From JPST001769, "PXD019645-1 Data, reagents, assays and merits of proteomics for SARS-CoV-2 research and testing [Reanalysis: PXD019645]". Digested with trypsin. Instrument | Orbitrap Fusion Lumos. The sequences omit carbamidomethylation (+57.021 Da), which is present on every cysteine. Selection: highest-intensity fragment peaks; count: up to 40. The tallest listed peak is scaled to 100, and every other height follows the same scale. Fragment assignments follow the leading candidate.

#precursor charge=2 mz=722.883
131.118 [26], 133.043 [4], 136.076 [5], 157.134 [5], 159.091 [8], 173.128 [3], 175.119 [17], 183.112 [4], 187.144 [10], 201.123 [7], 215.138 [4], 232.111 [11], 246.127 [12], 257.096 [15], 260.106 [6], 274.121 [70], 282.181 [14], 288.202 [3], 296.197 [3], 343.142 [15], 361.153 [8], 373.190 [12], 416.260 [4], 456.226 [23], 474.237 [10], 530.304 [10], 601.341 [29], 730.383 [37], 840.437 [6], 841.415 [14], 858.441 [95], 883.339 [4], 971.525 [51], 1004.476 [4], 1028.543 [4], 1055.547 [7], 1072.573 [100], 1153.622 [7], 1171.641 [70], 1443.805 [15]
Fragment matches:
175.119  y1 +R
288.202  y2 +L
416.260  y3 +Q
530.304  y4 +N
601.341  y5 +A
730.383  y6 +E
858.441  y7 +Q
971.525  y8 +I
1072.573  y9 +T
1171.641  y10 +V
274.121  b2 +LC
373.190  b3 +V
474.237  b4 +T
840.437  y7-H2O
841.415  y7-NH3
1055.547  y9-NH3
1153.622  y10-H2O
456.226  b4-H2O
246.127  a2
173.128  internal VT-CO
183.112  internal VT-H2O
187.144  internal TI-CO
201.123  internal VT
215.138  internal TI
232.111  internal CV-CO
260.106  internal CV
343.142  internal CVT-H2O
361.153  internal CVT
133.043  imm. C(cam)
Match: LCVTIQEANQLR
ID confidence: 0.99
PTMs: only the fixed ones
Share of listed intensity explained: 86%
Bonds covered: 10 of 11
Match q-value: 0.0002
Measured neutral mass: 1443.751 Da
Order taken from the database: L1-C2